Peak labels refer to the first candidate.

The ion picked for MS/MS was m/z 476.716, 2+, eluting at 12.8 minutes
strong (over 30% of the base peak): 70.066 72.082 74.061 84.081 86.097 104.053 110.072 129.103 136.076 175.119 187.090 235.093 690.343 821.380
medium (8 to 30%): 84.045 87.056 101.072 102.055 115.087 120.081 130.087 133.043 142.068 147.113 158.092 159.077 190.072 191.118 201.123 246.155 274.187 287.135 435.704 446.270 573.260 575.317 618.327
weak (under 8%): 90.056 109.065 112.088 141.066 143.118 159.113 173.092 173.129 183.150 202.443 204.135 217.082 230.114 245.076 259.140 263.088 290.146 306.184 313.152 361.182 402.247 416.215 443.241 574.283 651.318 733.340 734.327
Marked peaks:
- 72.082: immonium V
- 74.061: immonium T
- 84.045: immonium E-H2O
- 102.055: immonium E
- 104.053: immonium M
- 112.088: immonium R-NH3
- 158.092: y1-NH3
- 175.119: y1
- 235.093: a2
- 245.076: b2-H2O
- 246.155: y2
- 263.088: b2
- 446.270: y4
- 575.317: y5
- 690.343: y6
- 821.380: y7
ID: MMDETVAR [near certain]
Theoretical neutral mass: 951.4154 Da; Share of listed intensity explained: 42%; Bonds covered: 6 of 7; Protein match: Methyl-accepting chemotaxis protein (MXAN_6027, Q1CZL1); Location: 496-503; Organism: Myxococcus xanthus; Precursor neutral mass: 951.417 Da

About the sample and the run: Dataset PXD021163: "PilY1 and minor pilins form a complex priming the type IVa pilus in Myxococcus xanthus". Derived from Myxococcus xanthus DK 1622. Experimental condition: strain: DK1622 derivative. Digestion of the proteins employed trypsin. For these measurements the instrument was Q Exactive.